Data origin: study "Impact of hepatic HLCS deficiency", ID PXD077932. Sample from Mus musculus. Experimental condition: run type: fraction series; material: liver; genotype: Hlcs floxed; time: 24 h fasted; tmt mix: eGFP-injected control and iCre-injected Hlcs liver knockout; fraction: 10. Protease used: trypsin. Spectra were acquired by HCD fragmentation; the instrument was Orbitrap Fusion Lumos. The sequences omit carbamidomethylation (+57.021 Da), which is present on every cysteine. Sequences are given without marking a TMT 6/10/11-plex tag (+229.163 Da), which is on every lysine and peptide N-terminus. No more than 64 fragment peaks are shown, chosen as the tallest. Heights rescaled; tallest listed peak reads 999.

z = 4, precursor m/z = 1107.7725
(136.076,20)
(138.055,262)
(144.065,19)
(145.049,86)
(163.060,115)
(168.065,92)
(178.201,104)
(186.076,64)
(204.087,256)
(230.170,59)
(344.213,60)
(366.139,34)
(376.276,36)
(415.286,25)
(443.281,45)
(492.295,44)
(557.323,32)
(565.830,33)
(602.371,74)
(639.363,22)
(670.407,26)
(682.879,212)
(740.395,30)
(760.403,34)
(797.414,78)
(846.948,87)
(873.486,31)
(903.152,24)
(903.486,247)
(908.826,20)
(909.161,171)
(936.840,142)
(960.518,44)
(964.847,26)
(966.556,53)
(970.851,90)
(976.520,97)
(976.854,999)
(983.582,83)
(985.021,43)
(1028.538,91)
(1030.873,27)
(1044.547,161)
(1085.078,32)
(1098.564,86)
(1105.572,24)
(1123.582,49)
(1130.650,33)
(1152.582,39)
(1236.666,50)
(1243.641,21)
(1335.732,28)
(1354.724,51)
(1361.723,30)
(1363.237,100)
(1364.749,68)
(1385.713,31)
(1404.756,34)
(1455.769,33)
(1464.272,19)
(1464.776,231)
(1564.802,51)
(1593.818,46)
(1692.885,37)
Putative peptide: NVNISYIVNDSFFPQRPEK with an N-glycan of composition HexNAc2Hex8 (+1702.581 Da) (unlocalised) - strong
Observed mass: 4427.061 Da
Peak annotations:
376.276,y1 +K
602.371,y3 +PE
983.582,y6 +PQR
492.295,y6++
1130.650,y7 +F
565.830,y7++
639.363,y8++ +F
1364.749,y9 +S
682.879,y9++
740.395,y10++ +D
1593.818,y11 +N
797.414,y11++
1692.885,y12 +V
846.948,y12++
903.486,y13++ +I
985.021,y14++ +Y
1028.538,y15++ +S
1085.078,y16++ +I
344.213,b1 +N
443.281,b2 +V
557.323,b3 +N
670.407,b4 +I
1361.723,b10
966.556,y6-NH3
415.286,a2
138.055,oxonium HexNAc fragment
144.065,oxonium HexNAc fragment
168.065,oxonium HexNAc-2H2O
186.076,oxonium HexNAc-H2O
204.087,oxonium HexNAc
366.139,oxonium HexHexNAc
909.161,Y0+++
976.854,Y1+++
1044.547,Y2+++
1098.564,Y3+++
1152.582,Y4+++
1363.237,Y0++
1464.776,Y1++
136.076,immonium Y
230.170,tag ion